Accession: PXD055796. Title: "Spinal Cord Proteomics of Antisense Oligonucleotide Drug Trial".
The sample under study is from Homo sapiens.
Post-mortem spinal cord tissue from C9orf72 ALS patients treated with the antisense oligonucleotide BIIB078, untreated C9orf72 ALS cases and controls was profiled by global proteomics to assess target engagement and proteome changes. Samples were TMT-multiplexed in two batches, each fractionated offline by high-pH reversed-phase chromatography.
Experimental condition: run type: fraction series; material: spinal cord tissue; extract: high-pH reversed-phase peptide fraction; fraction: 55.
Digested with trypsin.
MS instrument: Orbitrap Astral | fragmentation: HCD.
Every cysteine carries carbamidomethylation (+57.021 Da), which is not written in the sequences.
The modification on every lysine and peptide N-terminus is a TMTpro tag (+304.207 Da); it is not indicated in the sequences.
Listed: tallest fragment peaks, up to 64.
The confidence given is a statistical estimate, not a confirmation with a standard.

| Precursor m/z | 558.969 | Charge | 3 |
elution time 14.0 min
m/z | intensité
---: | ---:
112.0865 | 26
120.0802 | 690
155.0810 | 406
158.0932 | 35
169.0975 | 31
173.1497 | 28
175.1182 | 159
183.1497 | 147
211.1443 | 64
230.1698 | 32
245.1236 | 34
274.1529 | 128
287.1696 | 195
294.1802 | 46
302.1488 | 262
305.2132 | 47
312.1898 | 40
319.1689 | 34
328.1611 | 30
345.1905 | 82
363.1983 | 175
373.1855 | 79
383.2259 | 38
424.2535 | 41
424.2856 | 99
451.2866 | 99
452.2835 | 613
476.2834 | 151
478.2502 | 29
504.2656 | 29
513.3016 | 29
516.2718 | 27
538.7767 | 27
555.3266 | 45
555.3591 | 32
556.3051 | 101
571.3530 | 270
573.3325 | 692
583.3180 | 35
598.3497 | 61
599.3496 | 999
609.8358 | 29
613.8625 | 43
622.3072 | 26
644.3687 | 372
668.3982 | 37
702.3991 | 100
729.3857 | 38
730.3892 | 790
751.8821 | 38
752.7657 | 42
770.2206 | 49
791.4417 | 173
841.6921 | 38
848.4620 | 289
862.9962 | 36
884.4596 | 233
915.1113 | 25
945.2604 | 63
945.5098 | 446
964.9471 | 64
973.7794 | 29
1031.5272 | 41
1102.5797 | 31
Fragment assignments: 175.1182 y1; 363.1983 y3; 476.2834 y4; 573.3325 y5; 287.1696 y5++; 644.3687 y6; 791.4417 y7; 848.4620 y8; 945.5098 y9; 538.7767 y10++; 452.2835 b1; 599.3496 b2; 730.3892 b3; 884.4596 b5; 1031.5272 b6; 1102.5797 b7; 158.0932 y1-NH3; 245.1236 y2-NH3; 345.1905 y3-H2O; 555.3266 y5-H2O; 556.3051 y5-NH3; 424.2856 a1; 571.3530 a2; 702.3991 a3; 155.0810 int(PG); 169.0975 int(AP); 183.1497 int(PL-CO); 211.1443 int(PL); 294.1802 int(PLT-H2O); 302.1488 int(PGF); 312.1898 int(PLT); 373.1855 int(PGFA); 383.2259 int(APLT); 583.3180 int(PGFAPL); 112.0865 immonium R-NH3; 120.0802 immonium F; 305.2132 whole tag
Likeliest peptide: FFMPGFAPLTSR
Reliability: 0.99
Modifications: only the fixed ones
Elemental formula: C74[13C]7H120N16[15N]2O18S
Monoisotopic mass: 1673.8924 Da
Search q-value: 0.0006
Measured neutral mass: 1673.885 Da
Termini: one end was not made by the enzyme
Order not fixed by the main ion series: T10-S11